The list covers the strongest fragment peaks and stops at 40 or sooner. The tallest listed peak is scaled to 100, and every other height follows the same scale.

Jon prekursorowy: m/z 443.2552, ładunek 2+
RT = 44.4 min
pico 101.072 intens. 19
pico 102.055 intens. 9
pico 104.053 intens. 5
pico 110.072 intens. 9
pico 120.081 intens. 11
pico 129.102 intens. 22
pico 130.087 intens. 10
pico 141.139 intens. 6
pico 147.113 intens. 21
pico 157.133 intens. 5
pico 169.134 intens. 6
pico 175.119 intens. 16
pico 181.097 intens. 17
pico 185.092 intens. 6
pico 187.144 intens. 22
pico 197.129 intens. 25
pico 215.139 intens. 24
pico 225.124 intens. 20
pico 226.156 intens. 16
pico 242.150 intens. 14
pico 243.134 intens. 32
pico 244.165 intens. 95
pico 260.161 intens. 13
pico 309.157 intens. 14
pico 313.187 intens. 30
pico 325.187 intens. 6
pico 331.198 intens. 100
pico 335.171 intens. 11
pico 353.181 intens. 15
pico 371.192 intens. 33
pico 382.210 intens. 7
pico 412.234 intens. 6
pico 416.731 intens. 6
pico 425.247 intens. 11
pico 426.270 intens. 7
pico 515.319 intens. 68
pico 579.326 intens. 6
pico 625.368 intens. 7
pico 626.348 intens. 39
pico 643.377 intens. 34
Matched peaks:
147.11	y1
244.17	y2
331.20	y3
515.32	y5
643.38	y6
243.13	b2
371.19	b3
129.10	y1-H2O
130.09	y1-NH3
226.16	y2-H2O
313.19	y3-H2O
426.27	y4-H2O
625.37	y6-H2O
626.35	y6-NH3
225.12	b2-H2O
353.18	b3-H2O
102.06	a1
215.14	a2
185.09	internal SP
242.15	internal LQ
101.07	Imm-Q
Proposed peptide: (+27.99)-TLQAISPK
Probability: 85%
Calculated mass: 884.4967 Da
Precursor mass error: -1.0 ppm
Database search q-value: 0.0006
Neutral mass: 884.496 Da

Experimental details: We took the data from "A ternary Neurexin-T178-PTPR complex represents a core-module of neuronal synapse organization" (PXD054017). Organisms in this study: Mus musculus and Rattus norvegicus. Digest: trypsin.